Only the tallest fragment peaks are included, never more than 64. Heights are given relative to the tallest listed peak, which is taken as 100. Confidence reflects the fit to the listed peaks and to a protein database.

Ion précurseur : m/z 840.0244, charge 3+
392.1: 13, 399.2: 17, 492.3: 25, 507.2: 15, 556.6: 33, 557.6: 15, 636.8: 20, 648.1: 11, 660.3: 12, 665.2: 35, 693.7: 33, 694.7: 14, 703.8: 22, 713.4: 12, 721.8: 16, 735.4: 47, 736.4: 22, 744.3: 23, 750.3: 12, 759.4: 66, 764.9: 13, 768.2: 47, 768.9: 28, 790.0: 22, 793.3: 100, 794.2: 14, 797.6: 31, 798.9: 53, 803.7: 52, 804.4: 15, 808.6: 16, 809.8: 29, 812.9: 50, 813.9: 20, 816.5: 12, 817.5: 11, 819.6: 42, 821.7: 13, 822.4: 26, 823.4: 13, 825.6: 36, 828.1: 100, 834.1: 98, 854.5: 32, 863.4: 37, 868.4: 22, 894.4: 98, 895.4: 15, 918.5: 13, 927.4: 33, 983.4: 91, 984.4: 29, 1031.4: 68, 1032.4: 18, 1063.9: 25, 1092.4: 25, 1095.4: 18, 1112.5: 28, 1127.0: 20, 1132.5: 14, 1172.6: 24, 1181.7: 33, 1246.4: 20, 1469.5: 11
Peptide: [+229.1629]-VC[+57.0215]NGHADEC[+57.0215]NTHTGAC[+57.0215]LGC[+57.0215]R - 99%
Elemental formula: C94[13C]4H157N34[15N]O35S4 | Error: -2.2 ppm | Bond coverage: 14 of 19 | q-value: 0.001 | Source protein: Laminin subunit beta-2 (LAMB2, P55268) | Protein positions: 878-897 | Measured neutral mass: 2517.051 Da | Residues whose order the peaks leave open: V1-G4, G14-A15, C16-L17
Fragment assignments: 793.3 = y7 | 834.1 = prec-18^3 | 894.4 = y8 | 983.4 = b7 | 1031.4 = y9 | 812.9 = b12^2 | 735.4 = b11-18^2 | 768.2 = y13^2 | 863.4 = b13^2 | 825.6 = y14^2 | 665.2 = y5 | 556.6 = b8^2 | 693.7 = b10^2 | 927.4 = b15^2 | 854.5 = b13-18^2 | 984.4 = b7 M+1 | 1112.5 = b8 | 1092.4 = b18^2 | 492.3 = b7^2 | 1063.9 = b17^2 | 1172.6 = b19^2 | 744.3 = b11^2 | 868.4 = b6 | 703.8 = y12^2 | 1246.4 = y11 | 636.8 = b9^2 | 1095.4 = y19^2 or b8-17 | 1032.4 = y9 M+1 | 399.2 = b5^2 | 895.4 = y8 M+1 | 794.2 = y7 M+1 | 1132.5 = y10 | 918.5 = b15-18^2 | 392.1 = y3 | 660.3 = b4 | 1469.5 = b11-18

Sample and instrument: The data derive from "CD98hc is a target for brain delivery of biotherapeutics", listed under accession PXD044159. Source organism: Homo sapiens. Protease used: trypsin. The instrument was Orbitrap Fusion, and the fragmentation method was CID. MS2 resolution: low (0.5 m/z tolerance).